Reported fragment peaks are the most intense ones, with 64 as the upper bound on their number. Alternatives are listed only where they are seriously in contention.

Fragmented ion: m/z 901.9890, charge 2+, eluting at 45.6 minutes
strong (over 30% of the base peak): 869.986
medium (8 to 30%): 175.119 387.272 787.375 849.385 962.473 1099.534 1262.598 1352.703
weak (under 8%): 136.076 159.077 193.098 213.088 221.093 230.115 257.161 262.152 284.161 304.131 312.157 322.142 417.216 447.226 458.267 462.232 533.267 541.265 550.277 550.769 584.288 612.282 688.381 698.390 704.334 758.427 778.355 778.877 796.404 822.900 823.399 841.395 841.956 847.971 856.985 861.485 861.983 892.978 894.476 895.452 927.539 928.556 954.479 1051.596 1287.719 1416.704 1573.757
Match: GYTLPRPM[+15.9949]IANADIVR
Posterior probability: 90%
Alternatives: none
Modifications: oxidation on M8
Calculated monoisotopic mass: 1801.9509 Da
Precursor error: +7.0 ppm
Explained intensity: 56%
Backbone bonds with an ion: 6 of 15
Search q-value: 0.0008
Observed mass: 1801.963 Da
Fragment matches:
| m/z | ion |
|---|---|
| 136.076 | imm. Y |
| 175.119 | y1 |
| 193.098 | a2 |
| 221.093 | b2 |
| 257.161 | y2-NH3 |
| 304.131 | b3-H2O |
| 322.142 | b3 |
| 387.272 | y3 |
| 417.216 | b4-H2O |
| 688.381 | b6 |
| 758.427 | y7 |
| 869.986 | parent-CH4SO 2+ |
| 892.978 | parent-H2O 2+ |
| 1051.596 | y10-CH4SO |
| 1352.703 | b13-CH4SO |
| 1416.704 | b13 |

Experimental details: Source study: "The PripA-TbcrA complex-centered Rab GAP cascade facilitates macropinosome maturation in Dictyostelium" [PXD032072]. Sample species: Dictyostelium discoideum. The study identifies the PripA-TbcrA complex acting as a Rab GAP cascade during macropinosome maturation in Dictyostelium. Proteins bound to PripA-GFP were pulled down with anti-GFP beads, separated by SDS-PAGE, and each lane was cut into three slices for LC-MS/MS. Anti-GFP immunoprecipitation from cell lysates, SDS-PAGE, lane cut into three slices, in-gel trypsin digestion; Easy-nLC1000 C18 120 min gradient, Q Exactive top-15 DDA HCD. Digestion protease: trypsin. The instrument in this experiment was Q Exactive; ions were fragmented by HCD.